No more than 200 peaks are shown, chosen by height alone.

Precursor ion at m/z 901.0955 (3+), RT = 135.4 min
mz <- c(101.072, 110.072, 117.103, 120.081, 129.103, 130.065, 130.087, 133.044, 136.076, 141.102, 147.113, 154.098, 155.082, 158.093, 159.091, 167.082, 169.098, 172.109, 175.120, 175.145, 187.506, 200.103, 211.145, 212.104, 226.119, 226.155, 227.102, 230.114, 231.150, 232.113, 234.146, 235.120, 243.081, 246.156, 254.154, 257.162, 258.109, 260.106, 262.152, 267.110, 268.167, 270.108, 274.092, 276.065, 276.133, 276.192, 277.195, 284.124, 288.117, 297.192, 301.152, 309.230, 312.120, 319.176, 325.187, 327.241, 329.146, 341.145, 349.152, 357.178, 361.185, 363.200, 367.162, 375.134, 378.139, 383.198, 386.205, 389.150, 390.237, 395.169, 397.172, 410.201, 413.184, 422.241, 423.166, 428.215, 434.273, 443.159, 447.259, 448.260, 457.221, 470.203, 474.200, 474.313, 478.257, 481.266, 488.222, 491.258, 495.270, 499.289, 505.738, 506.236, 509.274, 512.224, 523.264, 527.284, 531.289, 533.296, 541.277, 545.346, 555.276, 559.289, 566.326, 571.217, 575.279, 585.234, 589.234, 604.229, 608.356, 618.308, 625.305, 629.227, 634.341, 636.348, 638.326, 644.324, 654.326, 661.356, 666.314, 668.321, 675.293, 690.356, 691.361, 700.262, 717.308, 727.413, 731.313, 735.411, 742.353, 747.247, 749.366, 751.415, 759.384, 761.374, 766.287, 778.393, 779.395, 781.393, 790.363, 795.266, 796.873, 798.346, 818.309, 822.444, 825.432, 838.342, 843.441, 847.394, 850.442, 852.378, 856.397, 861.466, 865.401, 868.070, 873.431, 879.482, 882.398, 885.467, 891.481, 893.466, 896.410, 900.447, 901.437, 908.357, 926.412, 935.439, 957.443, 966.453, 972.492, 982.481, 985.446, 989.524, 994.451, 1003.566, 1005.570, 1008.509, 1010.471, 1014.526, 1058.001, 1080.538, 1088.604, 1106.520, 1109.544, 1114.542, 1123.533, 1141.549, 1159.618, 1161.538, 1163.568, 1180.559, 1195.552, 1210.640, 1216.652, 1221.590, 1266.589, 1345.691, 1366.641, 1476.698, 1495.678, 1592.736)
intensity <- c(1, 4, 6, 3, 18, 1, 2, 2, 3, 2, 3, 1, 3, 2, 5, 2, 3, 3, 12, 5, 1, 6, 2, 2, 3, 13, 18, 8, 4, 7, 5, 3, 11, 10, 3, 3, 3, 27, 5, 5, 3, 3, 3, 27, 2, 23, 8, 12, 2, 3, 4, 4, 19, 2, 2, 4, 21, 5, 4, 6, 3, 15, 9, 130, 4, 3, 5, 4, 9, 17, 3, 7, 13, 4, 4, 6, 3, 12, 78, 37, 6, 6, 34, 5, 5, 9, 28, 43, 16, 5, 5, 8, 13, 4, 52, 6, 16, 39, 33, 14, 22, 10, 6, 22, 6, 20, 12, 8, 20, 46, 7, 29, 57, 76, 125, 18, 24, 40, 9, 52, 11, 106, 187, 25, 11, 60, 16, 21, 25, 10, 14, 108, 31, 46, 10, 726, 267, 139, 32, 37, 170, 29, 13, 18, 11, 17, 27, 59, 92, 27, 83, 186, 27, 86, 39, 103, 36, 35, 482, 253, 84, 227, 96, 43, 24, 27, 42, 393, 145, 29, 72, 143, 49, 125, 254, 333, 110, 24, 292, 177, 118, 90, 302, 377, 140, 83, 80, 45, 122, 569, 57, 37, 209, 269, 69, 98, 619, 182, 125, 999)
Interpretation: VC[+57.0215]DVLKQEHPEWGDEQLFQTSR
Assignment confidence: almost certain, 99%
Modified residues: carbamidomethylation on C2; Molecular formula: C117H177N33O39S; Precursor error: +1.6 ppm; Source protein: Prostaglandin G/H synthase 2 (PTGS2, P35354); Protein positions: 298-319; Species: Homo sapiens; Observed mass: 2700.265 Da
Interpreted peaks: imm Q = 101.072; imm H = 110.072; imm F = 120.081; imm C(cam) = 133.044; y1-NH3 = 158.093; imm W = 159.091; y1 = 175.120; internal QT-H2O = 212.104; internal PE = 227.102; internal QT = 230.114; a2 = 232.113; internal HP = 235.120; internal KQ = 257.162; internal QE = 258.109; b2 = 260.106; y2 = 262.152; internal EH = 267.110; internal C[+57.0215]D = 276.065; internal FQ = 276.133; y3 = 363.200; b3 = 375.134; internal KQE = 386.205; internal QEH = 395.169; internal PEW = 413.184; internal PEWG = 470.203; b4 = 474.200; internal C[+57.0215]DVL = 488.222; y4 = 491.258; internal LKQE = 499.289; internal KQEH = 523.264; b9²⁺ = 555.276; internal PEWGD = 585.234; y5 = 638.326; b11²⁺ = 668.321; y6 = 751.415; y13²⁺ = 796.873; b7-H2O = 825.432; b7 = 843.441; b14²⁺ = 847.394; y14-H2O²⁺ = 856.397; y7-H2O = 861.466; y14²⁺ = 865.401; y21³⁺ = 868.070; b8 = 972.492; y16-NH3²⁺ = 985.446; y8 = 1008.509; y17²⁺ = 1058.001; y9-NH3 = 1106.520; b9 = 1109.544; y18²⁺ = 1114.542; y9 = 1123.533; b19-NH3²⁺ = 1161.538; y10 = 1180.559; y20²⁺ = 1221.590; y11 = 1366.641; y12 = 1495.678; y13 = 1592.736

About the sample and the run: Species listed for the study: Homo sapiens and Toxoplasma gondii RH. Sample details: strain: RH AP2XII-1 mAID / AP2XI-2 mAID; material: infected human foreskin fibroblast cells; genotype: AP2XII-1 and AP2XI-2 conditional double knockdown (auxin-inducible degron); treatment: indole-3-acetic acid (AP2 depletion); time: 48 h; medium: DMEM with 10% fetal bovine serum. The digestion used trypsin. Spectra from Q Exactive HF.